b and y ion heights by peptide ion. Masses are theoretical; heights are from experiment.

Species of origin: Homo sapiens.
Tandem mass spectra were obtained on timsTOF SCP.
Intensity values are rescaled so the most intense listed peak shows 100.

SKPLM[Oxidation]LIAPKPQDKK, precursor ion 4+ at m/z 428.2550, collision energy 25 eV
275.208 [50%] "y2"
308.177 [92%] "y5++"
372.224 [26%] "y6++"
390.235 [69%] "y3"
400.241 [22%] "b7++"
420.751 [63%] "y7++"
426.271 [18%] "b4"
456.269 [100%] "y8++"
512.811 [68%] "y9++"
518.293 [61%] "y4"
548.333 [76%] "b10++"
569.353 [64%] "y10++"
573.307 [43%] "b5"
615.346 [39%] "y5"
642.871 [39%] "y11++"
686.391 [9%] "b6"
699.413 [60%] "y12++"
743.441 [33%] "y6"
782.450 [8%] "b14++"
840.494 [8%] "y7"

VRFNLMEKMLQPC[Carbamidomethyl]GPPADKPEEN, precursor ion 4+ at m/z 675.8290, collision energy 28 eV
315.690 [7%] "b5++"
403.245 [4%] "b3"
445.731 [15%] "b7++"
450.209 [35%] "y8++"
488.199 [34%] "y4"
498.735 [61%] "y9++"
517.288 [37%] "b4"
527.246 [52%] "y10++"
575.299 [35%] "b9++"
616.294 [8%] "y5"
630.372 [25%] "b5"
631.841 [51%] "b10++"
655.788 [13%] "y12++"
695.870 [100%] "b11++"
719.817 [24%] "y13++"
731.321 [29%] "y6"
744.397 [18%] "b12++"
761.413 [21%] "b6"
802.358 [15%] "y7"
824.412 [25%] "b13++"
852.923 [20%] "b14++"
890.455 [21%] "b7"
899.411 [33%] "y8"
901.449 [3%] "b15++"
996.463 [14%] "y9"
1018.550 [3%] "b8"
1053.485 [21%] "y10"

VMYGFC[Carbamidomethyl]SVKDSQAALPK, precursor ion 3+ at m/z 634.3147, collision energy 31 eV
244.166 [100%] "y2"
357.250 [12%] "y3"
451.201 [18%] "b4"
499.324 [23%] "y5"
627.382 [18%] "y6"
637.781 [10%] "b11++"
652.337 [21%] "y12++"
714.414 [17%] "y7"
725.872 [11%] "y13++"
754.382 [33%] "y14++"
829.441 [35%] "y8"
835.914 [49%] "y15++"
901.434 [42%] "y16++"
944.400 [36%] "b8"
957.536 [17%] "y9"
1143.637 [12%] "y11"

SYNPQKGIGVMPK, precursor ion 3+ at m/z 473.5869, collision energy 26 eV
244.166 [100%] "y2"
251.103 [37%] "b2"
375.206 [45%] "y3"
415.252 [39%] "y8++"
462.198 [59%] "b4"
473.243 [98%] "b9++"
474.274 [34%] "y4"
479.281 [73%] "y9++"
527.807 [83%] "y10++"
531.296 [17%] "y5"
584.829 [50%] "y11++"
590.257 [21%] "b5"
644.380 [29%] "y6"
701.401 [45%] "y7"
718.352 [89%] "b6"
775.373 [32%] "b7"
829.496 [28%] "y8"
945.479 [42%] "b9"
1168.651 [36%] "y11"

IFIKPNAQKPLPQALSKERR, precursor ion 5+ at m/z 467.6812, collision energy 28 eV
331.220 [54%] "y2"
430.259 [100%] "y7++"
456.769 [71%] "b8++"
494.288 [71%] "y8++"
542.815 [62%] "y9++"
599.357 [56%] "y10++"
599.392 [13%] "b5"
647.883 [85%] "y11++"
675.390 [9%] "y5"
711.931 [62%] "y12++"
713.434 [62%] "b6"
859.511 [62%] "y7"

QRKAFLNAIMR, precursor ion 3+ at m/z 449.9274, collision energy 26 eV
245.644 [73%] "y4++"
306.159 [39%] "y2"
316.187 [73%] "b5++"
413.262 [76%] "b3"
419.243 [82%] "y3"
429.751 [41%] "b7++"
465.269 [70%] "b8++"
484.299 [100%] "b4"
490.281 [38%] "y4"
604.324 [73%] "y5"
631.367 [36%] "b5"
717.408 [32%] "y6"
744.452 [35%] "b6"
929.532 [49%] "b8"